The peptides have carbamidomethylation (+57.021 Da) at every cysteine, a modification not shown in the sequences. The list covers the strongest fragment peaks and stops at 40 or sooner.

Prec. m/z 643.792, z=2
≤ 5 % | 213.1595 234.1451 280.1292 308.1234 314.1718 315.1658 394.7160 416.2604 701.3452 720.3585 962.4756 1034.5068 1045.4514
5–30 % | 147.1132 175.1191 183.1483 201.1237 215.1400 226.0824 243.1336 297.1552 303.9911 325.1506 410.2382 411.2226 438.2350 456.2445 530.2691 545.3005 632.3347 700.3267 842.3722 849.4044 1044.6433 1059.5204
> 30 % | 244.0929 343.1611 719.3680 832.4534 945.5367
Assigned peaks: y1 at 147.1132, a2 at 215.1400, y2 at 234.1451, b2 at 243.1336, b3 at 314.1718, y7 at 842.3722
Suggested sequence: LEAMFQDMSSK [0.90]
Formula: C54H87N13O19S2
Calculated mass: 1285.5683 Da
Backbone bonds with an ion: 5 of 10
Source protein: Transport and Golgi organization protein 1 homolog (MIA3, Q0VC16)
Position in protein: 945-955
Organism: Bos taurus

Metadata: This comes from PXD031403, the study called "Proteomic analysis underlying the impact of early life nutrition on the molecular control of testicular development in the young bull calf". Species: Bos taurus. The sample: material: testes parenchyma. Proteolytic enzyme: trypsin. Data were collected with HCD fragmentation on Q Exactive.